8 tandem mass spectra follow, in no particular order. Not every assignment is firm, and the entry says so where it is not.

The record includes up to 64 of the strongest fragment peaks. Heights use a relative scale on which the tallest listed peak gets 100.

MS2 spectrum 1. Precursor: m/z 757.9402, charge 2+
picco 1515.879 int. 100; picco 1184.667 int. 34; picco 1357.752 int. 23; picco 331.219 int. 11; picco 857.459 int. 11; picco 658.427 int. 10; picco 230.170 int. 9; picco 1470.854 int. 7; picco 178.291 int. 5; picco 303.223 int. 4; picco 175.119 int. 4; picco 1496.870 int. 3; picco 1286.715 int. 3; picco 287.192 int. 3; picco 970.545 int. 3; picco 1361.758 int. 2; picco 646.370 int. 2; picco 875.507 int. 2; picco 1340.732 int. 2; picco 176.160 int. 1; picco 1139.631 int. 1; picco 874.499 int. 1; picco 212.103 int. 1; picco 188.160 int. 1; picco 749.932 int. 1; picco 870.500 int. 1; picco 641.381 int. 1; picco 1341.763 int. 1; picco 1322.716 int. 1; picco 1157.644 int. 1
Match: [TMT6plex]-TPNVTDIVSIAR [medium]
Labelled peaks: 1184.667 [y11+] | 331.219 [b1+] | 857.459 [b6+] | 658.427 [y6+] | 230.170 [cleaved tag] | 303.223 [a1+] | 175.119 [y1+] | 970.545 [b7+] | 874.499 [y8+] | 641.381 [b4+]

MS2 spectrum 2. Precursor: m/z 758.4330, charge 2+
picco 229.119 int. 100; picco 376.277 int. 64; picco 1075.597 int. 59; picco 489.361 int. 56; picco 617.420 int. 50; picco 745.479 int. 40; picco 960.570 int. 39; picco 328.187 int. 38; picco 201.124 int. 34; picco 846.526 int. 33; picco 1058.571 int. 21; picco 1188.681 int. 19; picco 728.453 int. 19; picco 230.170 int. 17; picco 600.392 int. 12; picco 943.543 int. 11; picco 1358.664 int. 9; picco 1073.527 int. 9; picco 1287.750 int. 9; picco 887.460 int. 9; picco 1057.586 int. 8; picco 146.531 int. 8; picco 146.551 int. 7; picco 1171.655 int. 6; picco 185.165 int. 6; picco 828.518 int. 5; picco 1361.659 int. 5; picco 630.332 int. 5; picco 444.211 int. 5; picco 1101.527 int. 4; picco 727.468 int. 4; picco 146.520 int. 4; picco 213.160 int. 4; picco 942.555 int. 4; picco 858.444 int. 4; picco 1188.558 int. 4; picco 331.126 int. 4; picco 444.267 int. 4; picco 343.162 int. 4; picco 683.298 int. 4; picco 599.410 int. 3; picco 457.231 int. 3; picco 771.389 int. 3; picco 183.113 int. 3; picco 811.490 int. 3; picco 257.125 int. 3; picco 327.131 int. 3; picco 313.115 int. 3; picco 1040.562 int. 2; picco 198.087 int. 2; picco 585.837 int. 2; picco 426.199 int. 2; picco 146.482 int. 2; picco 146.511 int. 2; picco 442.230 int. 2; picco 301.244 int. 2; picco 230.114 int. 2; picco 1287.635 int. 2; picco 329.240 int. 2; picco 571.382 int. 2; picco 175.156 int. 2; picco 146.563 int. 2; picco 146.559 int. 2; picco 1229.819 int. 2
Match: VEVLDNTQQLK[TMT6plex] [high]
Modified residues: a TMT 6/10/11-plex tag on K11 | Theoretical neutral mass: 1514.8507 Da
Labelled peaks: 229.119 [b2+] | 376.277 [y1+] | 1075.597 [y7+] | 489.361 [y2+] | 617.420 [y3+] | 745.479 [y4+] | 960.570 [y6+] | 328.187 [b3+] | 201.124 [a2+] | 846.526 [y5+] | 1058.571 [y7-NH3+] | 1188.681 [y8+] | 728.453 [y4-NH3+] | 230.170 [cleaved tag] | 600.392 [y3-NH3+] | 943.543 [y6-NH3+] | 1287.750 [y9+] | 1057.586 [y7-H2O+] | 1171.655 [y8-NH3+] | 185.165 [int. VL-CO] | 828.518 [y5-H2O+] | 444.211 [int. LDNT] | 727.468 [y4-H2O+] | 213.160 [int. VL] | 942.555 [y6-H2O+] | 331.126 [int. DNT] | 343.162 [int. LDN] | 599.410 [y3-H2O+] | 457.231 [int. EVLD] | 771.389 [b7+] | 257.125 [int. QQ] | 313.115 [int. DNT-H2O] | 585.837 [y8-H2O++] | 442.230 [int. VLDN] | 230.114 [int. TQ]

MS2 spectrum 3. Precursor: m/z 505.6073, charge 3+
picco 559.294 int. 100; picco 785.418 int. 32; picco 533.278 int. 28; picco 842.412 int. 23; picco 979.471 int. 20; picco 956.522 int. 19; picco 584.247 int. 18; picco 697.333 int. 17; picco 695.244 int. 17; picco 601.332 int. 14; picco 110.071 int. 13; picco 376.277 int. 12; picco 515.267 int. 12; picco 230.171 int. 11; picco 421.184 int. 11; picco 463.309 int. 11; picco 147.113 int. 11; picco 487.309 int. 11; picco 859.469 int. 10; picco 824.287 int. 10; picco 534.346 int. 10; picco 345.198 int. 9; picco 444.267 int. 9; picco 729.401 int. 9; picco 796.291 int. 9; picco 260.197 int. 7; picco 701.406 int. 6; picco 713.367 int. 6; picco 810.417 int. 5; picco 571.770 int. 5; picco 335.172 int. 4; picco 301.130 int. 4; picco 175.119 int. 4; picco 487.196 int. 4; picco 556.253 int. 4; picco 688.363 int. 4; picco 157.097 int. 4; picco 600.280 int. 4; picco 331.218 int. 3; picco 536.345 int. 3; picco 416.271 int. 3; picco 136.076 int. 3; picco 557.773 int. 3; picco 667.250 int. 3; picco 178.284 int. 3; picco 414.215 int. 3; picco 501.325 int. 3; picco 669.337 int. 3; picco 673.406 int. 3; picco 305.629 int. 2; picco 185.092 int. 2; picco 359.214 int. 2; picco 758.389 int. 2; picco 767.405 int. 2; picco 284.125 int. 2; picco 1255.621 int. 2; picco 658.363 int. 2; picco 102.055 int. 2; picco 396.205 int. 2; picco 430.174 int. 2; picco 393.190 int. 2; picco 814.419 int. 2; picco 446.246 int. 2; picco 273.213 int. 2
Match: [TMT6plex]-ESSPVPSPTLDR as its M+1 isotope [high]
Modified residues: a TMT 6/10/11-plex tag on the N-terminus | Theoretical neutral mass: 1512.7987 Da
Labelled peaks: 785.418 [y7+] | 533.278 [b3+] | 601.332 [y5+] | 515.267 [b3-H2O+] | 230.171 [cleaved tag] | 729.401 [b5+] | 701.406 [a5+] | 175.119 [y1+] | 688.363 [y6+] | 331.218 [a1+] | 359.214 [b1+] | 767.405 [y7-H2O+] | 102.055 [imm. E] | 446.246 [b2+]

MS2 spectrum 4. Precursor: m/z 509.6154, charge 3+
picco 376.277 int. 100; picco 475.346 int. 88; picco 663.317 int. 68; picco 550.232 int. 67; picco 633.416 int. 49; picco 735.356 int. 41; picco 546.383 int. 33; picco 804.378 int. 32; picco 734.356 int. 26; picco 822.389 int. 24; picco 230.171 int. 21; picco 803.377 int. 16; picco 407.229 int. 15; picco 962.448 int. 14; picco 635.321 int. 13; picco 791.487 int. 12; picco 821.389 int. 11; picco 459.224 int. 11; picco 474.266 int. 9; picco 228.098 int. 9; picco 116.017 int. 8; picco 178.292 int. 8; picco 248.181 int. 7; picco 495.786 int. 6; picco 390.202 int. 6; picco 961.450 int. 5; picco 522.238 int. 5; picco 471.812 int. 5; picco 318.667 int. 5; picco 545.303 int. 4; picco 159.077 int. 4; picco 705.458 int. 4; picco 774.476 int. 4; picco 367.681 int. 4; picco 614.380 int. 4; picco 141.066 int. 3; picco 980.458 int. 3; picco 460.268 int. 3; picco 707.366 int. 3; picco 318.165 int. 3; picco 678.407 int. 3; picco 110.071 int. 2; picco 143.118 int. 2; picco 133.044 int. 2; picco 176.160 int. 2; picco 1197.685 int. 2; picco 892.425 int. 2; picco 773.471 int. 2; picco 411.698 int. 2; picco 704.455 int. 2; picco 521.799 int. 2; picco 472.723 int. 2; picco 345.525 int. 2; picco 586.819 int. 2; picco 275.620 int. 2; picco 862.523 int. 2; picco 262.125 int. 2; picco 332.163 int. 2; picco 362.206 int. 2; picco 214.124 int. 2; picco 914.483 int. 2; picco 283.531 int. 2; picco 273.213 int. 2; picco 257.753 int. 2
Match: [TMT6plex]-C[Carbamidomethyl]C[Carbamidomethyl]LASASAVK[TMT6plex] as its M+2 isotope [high]
Modified residues: a TMT 6/10/11-plex tag on the N-terminus, carbamidomethylation on C1, carbamidomethylation on C2 and a TMT 6/10/11-plex tag on K10 | Theoretical neutral mass: 1523.8206 Da
Labelled peaks: 376.277 [y1+] | 475.346 [y2+] | 663.317 [b3+] | 550.232 [b2+] | 633.416 [y4+] | 735.356 [b4+ isotope] | 546.383 [y3+] | 804.378 [b5-H2O+ isotope] | 734.356 [b4+] | 822.389 [b5+ isotope] | 230.171 [cleaved tag] | 803.377 [b5-H2O+] | 962.448 [b7-H2O+ isotope] | 635.321 [a3+] | 791.487 [y6+] | 821.389 [b5+] | 390.202 [b1+] | 961.450 [b7-H2O+] | 522.238 [a2+] | 159.077 [int. AS] | 705.458 [y5+ isotope] | 774.476 [y6-H2O+ isotope] | 141.066 [int. AS-H2O] | 133.044 [imm. C(cam)] | 892.425 [b6+] | 773.471 [y6-H2O+] | 704.455 [y5+] | 862.523 [y7+] | 362.206 [a1+]

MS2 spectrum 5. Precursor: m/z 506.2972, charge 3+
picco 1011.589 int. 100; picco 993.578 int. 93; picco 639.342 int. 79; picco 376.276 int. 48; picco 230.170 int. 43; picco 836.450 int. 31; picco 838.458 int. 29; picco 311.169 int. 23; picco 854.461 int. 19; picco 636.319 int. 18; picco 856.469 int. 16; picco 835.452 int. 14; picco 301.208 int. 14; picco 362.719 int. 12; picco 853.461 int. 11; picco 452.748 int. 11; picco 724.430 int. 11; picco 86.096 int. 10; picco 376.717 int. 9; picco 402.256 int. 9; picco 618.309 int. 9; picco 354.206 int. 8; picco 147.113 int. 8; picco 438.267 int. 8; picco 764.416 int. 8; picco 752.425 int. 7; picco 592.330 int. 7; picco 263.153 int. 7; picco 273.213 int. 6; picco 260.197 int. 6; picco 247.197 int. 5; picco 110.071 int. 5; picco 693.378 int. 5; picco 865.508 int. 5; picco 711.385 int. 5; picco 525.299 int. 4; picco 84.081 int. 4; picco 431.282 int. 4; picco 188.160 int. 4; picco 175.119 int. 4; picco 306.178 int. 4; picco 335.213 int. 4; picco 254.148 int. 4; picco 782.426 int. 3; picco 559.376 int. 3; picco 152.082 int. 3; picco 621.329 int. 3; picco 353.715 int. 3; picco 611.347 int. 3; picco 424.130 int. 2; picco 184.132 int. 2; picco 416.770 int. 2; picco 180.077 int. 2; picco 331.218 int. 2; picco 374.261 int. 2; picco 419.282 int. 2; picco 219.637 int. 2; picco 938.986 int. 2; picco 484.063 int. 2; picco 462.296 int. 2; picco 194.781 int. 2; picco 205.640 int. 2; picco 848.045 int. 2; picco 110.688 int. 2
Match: [TMT6plex]-AHSLARQM[Oxidation]K[TMT6plex] as its M+1 isotope [medium]; else [TMT6plex]-AHSLARQ[Deamidated]M[Oxidation]K[TMT6plex] [very low]
Labelled peaks (first sequence): 993.578 [b7+] | 376.276 [y1+] | 230.170 [cleaved tag] | 301.208 [b1+] | 86.096 [imm. L/I] | 438.267 [b2+] | 263.153 [b3++] | 273.213 [a1+] | 110.071 [imm. H] | 525.299 [b3+] | 254.148 [b3-H2O++] | 219.637 [b2++]

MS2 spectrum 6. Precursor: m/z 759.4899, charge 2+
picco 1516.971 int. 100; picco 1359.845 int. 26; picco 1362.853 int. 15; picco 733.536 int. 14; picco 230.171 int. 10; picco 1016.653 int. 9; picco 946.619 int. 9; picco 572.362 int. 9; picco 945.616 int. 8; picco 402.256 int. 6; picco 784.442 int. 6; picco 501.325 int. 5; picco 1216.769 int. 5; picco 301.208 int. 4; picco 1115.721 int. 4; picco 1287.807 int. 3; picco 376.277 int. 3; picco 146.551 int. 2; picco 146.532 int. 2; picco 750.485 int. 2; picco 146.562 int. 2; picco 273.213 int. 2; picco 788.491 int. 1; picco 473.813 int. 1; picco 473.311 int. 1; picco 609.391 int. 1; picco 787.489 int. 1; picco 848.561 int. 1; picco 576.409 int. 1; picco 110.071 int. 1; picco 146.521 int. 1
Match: [TMT6plex]-ATVAPDK[TMT6plex]K[TMT6plex] as its M+1 isotope [high]
Modified residues: a TMT 6/10/11-plex tag on the N-terminus, a TMT 6/10/11-plex tag on K7 and a TMT 6/10/11-plex tag on K8 | Theoretical neutral mass: 1515.9593 Da
Labelled peaks: 1516.971 [p+] | 733.536 [y2+] | 230.171 [cleaved tag] | 1016.653 [y5+] | 946.619 [y4+ isotope] | 572.362 [b4+] | 945.616 [y4+] | 402.256 [b2+] | 784.442 [b6+] | 501.325 [b3+] | 1216.769 [y7+] | 301.208 [b1+] | 1115.721 [y6+] | 376.277 [y1+] | 273.213 [a1+] | 473.813 [y4++ isotope] | 473.311 [y4++] | 848.561 [y3+]

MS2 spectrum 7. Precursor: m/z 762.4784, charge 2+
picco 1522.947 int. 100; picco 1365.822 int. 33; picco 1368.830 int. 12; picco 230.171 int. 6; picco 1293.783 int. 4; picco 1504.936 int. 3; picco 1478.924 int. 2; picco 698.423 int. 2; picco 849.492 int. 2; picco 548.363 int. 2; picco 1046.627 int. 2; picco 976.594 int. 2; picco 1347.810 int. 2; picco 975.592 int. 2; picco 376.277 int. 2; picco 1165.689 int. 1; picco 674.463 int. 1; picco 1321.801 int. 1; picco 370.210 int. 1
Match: [TMT6plex]-SK[TMT6plex]ATEATK[TMT6plex] as its M+1 isotope [medium]
Labelled peaks: 1522.947 [p+] | 230.171 [cleaved tag] | 849.492 [y6+] | 548.363 [y3+] | 1046.627 [b6+] | 976.594 [b5+ isotope] | 975.592 [b5+] | 376.277 [y1+] | 674.463 [b2+]

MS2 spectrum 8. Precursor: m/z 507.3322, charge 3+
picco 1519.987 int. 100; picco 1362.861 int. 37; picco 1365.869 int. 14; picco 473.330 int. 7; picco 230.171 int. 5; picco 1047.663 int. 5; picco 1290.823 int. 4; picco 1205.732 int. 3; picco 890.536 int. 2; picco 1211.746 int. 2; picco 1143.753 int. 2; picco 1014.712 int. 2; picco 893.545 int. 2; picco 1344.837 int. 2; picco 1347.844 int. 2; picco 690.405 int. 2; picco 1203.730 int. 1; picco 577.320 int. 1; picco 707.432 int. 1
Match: [TMT6plex]-FQ[Deamidated]ALK[TMT6plex]PK[TMT6plex] [fairly high]
Modified residues: a TMT 6/10/11-plex tag on the N-terminus, deamidation on Q2, a TMT 6/10/11-plex tag on K5 and a TMT 6/10/11-plex tag on K7 | Theoretical neutral mass: 1518.9742 Da
Labelled peaks: 1519.987 [p+] | 473.330 [y2+] | 230.171 [cleaved tag] | 1047.663 [b5+] | 1143.753 [y6+] | 1014.712 [y5+] | 690.405 [b4+] | 577.320 [b3+]

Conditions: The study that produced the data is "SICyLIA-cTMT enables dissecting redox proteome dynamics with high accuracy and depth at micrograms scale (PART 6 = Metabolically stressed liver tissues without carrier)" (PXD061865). Sample from Mus musculus. Cleavage enzyme: trypsin. Recorded on Orbitrap Fusion Lumos. Fragment peaks have been charge-reduced to 1+ wherever their charge could be determined.